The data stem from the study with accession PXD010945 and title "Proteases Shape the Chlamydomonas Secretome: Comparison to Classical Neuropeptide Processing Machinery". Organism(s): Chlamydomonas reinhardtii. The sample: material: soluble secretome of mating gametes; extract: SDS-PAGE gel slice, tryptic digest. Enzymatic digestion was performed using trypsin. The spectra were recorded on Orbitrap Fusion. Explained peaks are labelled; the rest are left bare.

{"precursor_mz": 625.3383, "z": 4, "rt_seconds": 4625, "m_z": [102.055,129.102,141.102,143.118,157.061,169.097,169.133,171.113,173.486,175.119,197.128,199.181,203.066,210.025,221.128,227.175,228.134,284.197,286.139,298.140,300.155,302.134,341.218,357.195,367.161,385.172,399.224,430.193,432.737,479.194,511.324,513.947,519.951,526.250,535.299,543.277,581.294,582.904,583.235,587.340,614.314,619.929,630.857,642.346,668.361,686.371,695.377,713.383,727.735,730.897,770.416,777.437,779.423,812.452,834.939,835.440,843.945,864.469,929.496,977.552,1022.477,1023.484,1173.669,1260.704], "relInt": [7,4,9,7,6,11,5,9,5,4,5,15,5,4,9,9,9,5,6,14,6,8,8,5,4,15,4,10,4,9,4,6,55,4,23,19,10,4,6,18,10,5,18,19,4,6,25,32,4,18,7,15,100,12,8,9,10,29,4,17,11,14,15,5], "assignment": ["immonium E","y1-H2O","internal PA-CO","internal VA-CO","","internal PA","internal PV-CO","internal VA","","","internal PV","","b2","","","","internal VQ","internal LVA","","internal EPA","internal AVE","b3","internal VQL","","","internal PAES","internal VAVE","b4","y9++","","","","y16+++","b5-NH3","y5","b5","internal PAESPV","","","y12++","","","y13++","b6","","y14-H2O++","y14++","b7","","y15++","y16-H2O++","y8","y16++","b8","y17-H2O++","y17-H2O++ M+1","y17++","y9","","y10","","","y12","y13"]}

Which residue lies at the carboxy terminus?
Lysine [K].

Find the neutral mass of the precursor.
2497.324 Da [(m/z − 1.00728) × 4].

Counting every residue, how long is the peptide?
25 residues in total.

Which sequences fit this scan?
SDVQLVAVEPAESPVLSGGKPGPHK
Probability correct: 0.99

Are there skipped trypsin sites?
None.

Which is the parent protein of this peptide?
Cysteine synthase (CHLRE_16g685550v5, A8ISA9), residues 233 to 257; the same sequence is also encoded elsewhere (other genes: 1).

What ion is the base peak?
The ion at m/z 779.423 is y16++, corresponding to the last 16 residues (PAESPVLSGGKPGPHK), charge 2+.